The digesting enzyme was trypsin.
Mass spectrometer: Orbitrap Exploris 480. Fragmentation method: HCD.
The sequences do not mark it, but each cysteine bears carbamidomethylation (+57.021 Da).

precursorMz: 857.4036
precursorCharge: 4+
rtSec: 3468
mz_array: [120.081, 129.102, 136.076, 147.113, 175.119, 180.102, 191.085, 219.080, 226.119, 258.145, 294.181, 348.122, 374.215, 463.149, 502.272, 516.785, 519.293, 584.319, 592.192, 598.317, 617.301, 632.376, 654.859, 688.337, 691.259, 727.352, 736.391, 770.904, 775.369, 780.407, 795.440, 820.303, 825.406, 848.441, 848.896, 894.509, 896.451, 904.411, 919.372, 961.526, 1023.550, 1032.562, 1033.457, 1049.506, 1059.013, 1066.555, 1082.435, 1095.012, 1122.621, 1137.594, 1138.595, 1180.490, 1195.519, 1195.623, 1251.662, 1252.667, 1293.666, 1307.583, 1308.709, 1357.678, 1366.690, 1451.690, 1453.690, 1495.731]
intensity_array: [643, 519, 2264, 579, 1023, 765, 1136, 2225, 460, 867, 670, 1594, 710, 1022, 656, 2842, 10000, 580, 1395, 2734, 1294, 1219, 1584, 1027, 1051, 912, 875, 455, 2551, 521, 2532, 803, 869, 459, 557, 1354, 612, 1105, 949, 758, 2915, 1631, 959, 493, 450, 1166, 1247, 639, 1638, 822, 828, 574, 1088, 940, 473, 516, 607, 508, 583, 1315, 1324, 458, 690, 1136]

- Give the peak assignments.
  175.119: y1
374.215: y3
502.272: y4
617.301: y5
688.337: y6
775.369: y7
904.411: y8
1033.457: y9
1180.490: y10
848.441: b7
961.526: b8
1032.562: b9
516.785: b9(2+)
1195.623: b10
598.317: b10(2+)
1308.709: b11
654.859: b11(2+)
736.391: b12(2+)
770.904: b13-H2O(2+)
120.081: imm. F
136.076: imm. Y

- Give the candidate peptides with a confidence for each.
  1. AFIHHELLAYLYSSADQSSLM(ox)EESADQAQR - 0.99